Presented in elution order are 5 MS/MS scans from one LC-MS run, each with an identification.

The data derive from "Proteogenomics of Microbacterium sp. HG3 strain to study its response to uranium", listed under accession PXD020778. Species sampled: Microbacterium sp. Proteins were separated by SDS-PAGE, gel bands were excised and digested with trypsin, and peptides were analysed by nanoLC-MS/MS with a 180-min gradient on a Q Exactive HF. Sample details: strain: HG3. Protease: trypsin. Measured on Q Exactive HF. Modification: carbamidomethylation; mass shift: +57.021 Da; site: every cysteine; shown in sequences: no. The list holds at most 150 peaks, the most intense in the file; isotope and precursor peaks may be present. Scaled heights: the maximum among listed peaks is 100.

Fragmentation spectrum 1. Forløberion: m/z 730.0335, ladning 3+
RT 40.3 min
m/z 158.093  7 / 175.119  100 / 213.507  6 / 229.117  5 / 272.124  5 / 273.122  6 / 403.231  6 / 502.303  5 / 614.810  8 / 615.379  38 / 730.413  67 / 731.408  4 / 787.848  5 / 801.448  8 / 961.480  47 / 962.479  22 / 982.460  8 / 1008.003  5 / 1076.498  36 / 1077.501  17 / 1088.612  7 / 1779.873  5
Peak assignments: 175.119 -> y(1), 961.480 -> y(8), 615.379 -> y(5), 1076.498 -> y(9), 962.479 -> y(8)+i, 1077.501 -> y(9)+i, 801.448 -> y(7), 158.093 -> y(1)-NH3, 403.231 -> y(3), 273.122 -> y(2)-NH3, 502.303 -> y(4), 229.117 -> int ID
Rank 1: SRRPESTNAIDCADLVIDR (90%)
Intensity explained: 71%
Bond coverage: 7 of 18
Measured neutral mass: 2187.079 Da

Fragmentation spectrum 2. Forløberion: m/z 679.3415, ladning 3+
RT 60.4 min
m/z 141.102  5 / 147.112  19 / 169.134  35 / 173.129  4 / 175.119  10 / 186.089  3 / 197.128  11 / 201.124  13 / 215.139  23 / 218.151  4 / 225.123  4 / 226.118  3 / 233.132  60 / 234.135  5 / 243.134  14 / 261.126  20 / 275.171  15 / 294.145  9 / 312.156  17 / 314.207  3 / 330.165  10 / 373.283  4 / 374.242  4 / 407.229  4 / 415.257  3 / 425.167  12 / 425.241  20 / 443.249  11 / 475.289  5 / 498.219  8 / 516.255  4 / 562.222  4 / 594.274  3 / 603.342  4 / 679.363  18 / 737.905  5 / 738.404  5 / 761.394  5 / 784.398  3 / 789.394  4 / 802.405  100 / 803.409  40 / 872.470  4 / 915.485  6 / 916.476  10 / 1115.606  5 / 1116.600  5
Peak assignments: 233.132 -> a(2), 261.126 -> b(2), 147.112 -> y(1), 275.171 -> y(3), 201.124 -> y(2)-NH3, 197.128 -> b(2)-CH4SO, 498.219 -> b(5)-CH4SO, 234.135 -> a(2)+i, 475.289 -> y(5), 738.404 -> y(14)²⁺+i, 737.905 -> y(14)²⁺, 562.222 -> b(5), 218.151 -> y(2), 603.342 -> y(6), 516.255 -> int DPRF, 374.242 -> y(4)
Rank 1: M[Oxidation]LGEDPRFDATALQTVGAK (90%)
Intensity explained: 32%
Bond coverage: 8 of 18
Measured neutral mass: 2035.003 Da

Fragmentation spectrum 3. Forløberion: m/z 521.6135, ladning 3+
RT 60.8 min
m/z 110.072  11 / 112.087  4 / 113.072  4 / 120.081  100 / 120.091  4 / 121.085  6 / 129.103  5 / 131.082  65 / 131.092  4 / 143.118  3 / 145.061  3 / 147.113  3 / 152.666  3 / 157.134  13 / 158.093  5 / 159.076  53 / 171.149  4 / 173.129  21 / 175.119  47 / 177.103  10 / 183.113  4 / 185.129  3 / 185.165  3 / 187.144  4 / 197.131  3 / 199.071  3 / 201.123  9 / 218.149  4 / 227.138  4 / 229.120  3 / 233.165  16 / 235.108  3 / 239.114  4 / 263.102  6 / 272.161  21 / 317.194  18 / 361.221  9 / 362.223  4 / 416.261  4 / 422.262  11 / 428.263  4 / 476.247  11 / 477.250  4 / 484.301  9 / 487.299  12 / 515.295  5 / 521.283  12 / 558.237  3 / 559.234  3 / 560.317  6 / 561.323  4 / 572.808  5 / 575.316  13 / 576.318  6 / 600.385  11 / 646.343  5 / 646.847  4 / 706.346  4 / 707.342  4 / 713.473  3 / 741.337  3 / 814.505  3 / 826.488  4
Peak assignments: 120.081 -> Imm-F, 131.082 -> a(2), 159.076 -> b(2), 175.119 -> y(1), 272.161 -> b(3), 157.134 -> int AL-CO, 422.262 -> y(8)²⁺, 484.301 -> y(4)-NH3, 263.102 -> int FD, 121.085 -> Imm-F+i, 515.295 -> y(10)²⁺, 646.343 -> y(12)²⁺, 572.808 -> y(11)²⁺, 158.093 -> y(1)-NH3, 112.087 -> Imm-R-NH3, 646.847 -> y(12)²⁺+i, 826.488 -> y(8)-NH3, 235.108 -> int FD-CO, 185.129 -> int AL
Rank 1: SALFDADGTALGLRR (90%)
Intensity explained: 58%
Bond coverage: 6 of 14
Measured neutral mass: 1561.819 Da

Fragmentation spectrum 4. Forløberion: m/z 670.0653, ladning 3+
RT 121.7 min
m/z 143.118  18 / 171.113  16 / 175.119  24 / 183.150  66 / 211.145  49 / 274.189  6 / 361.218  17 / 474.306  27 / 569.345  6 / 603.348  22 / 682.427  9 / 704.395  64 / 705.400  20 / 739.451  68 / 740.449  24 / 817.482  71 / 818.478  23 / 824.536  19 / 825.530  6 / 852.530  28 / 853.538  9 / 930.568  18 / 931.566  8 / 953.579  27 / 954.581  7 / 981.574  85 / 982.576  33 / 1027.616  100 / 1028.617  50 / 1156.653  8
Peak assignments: 1027.616 -> y(9), 981.574 -> b(9), 817.482 -> y(7), 739.451 -> b(7), 183.150 -> int PL-CO, 704.395 -> y(6), 1028.617 -> y(9)+i, 211.145 -> int PL, 982.576 -> b(9)+i, 852.530 -> b(8), 474.306 -> y(4), 953.579 -> a(9), 740.449 -> b(7)+i, 175.119 -> y(1), 818.478 -> y(7)+i, 603.348 -> y(5), 705.400 -> y(6)+i, 824.536 -> a(8), 930.568 -> y(8), 143.118 -> int LG-CO, 361.218 -> y(3), 171.113 -> int LG, 682.427 -> b(6), 853.538 -> b(8)+i, 931.566 -> y(8)+i, 1156.653 -> y(10), 954.581 -> a(9)+i, 274.189 -> y(2), 569.345 -> b(5)
Rank 1: DRLALLGLEPLLTELSVR (99%)
Intensity explained: 99%
Bond coverage: 13 of 17
Measured neutral mass: 2007.174 Da

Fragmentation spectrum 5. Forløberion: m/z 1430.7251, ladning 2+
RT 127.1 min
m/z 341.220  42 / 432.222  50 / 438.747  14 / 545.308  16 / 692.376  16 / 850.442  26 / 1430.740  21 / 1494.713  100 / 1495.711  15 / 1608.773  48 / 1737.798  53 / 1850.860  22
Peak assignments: 1494.713 -> y(14), 1737.798 -> y(16), 432.222 -> y(4), 1608.773 -> y(15), 341.220 -> b(3), 850.442 -> y(8), 545.308 -> y(5), 692.376 -> y(6), 1495.711 -> y(14)+i
Rank 1: IVQVGSPSEIIENPADDFVSAFIGAER (90%)
Intensity explained: 86%
Bond coverage: 8 of 26
Measured neutral mass: 2859.436 Da